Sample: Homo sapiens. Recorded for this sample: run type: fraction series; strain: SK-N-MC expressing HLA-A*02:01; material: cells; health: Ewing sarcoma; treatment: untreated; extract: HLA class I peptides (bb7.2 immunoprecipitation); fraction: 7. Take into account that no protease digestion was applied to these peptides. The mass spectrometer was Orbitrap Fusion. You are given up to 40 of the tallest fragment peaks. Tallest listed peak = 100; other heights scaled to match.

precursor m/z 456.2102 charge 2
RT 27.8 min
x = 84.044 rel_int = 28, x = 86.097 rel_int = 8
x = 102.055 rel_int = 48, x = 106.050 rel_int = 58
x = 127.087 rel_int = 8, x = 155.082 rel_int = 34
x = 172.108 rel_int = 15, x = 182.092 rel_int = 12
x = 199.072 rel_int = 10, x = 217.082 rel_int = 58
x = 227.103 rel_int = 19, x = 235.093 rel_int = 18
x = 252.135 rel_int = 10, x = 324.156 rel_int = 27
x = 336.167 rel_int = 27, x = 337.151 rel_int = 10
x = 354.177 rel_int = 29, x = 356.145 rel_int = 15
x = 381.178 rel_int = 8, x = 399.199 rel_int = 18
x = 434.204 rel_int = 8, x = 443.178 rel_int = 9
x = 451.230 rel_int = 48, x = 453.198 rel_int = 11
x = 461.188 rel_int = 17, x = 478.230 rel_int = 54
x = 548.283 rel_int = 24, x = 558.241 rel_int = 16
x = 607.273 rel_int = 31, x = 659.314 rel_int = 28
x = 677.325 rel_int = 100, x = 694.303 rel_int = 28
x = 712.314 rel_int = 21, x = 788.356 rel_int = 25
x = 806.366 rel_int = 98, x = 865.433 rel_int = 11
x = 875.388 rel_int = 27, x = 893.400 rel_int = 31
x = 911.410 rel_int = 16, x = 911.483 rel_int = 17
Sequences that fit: {"QAPGPPEES": "confident"}
Mods: none
Theoretical neutral mass: 910.4032 Da
Share of listed intensity explained: 89%
Bonds covered: 6 of 8
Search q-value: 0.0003
Taxon: Homo sapiens
Identified fragments: y1 = 106.050 | y2 = 235.093 | y4 = 461.188 | y5 = 558.241 | y7 = 712.314 | b4 = 354.177 | b5 = 451.230 | b6 = 548.283 | b7 = 677.325 | b8 = 806.366 | y2-H2O = 217.082 | y4-H2O = 443.178 | y7-H2O = 694.303 | b2-H2O = 182.092 | b4-H2O = 336.167 | b4-NH3 = 337.151 | b5-NH3 = 434.204 | b7-H2O = 659.314 | b8-H2O = 788.356 | a2 = 172.108 | parent = 911.410 | int(PG-CO) = 127.087 | int(PG) = 155.082 | int(PE) = 227.103 | int(PGP) = 252.135 | int(PPE) = 324.156 | int(PEE) = 356.145 | int(GPPE) = 381.178 | int(PPEE) = 453.198 | int(PGPPE) = 478.230 | int(PGPPEE) = 607.273 | immonium E-H2O = 84.044 | immonium E = 102.055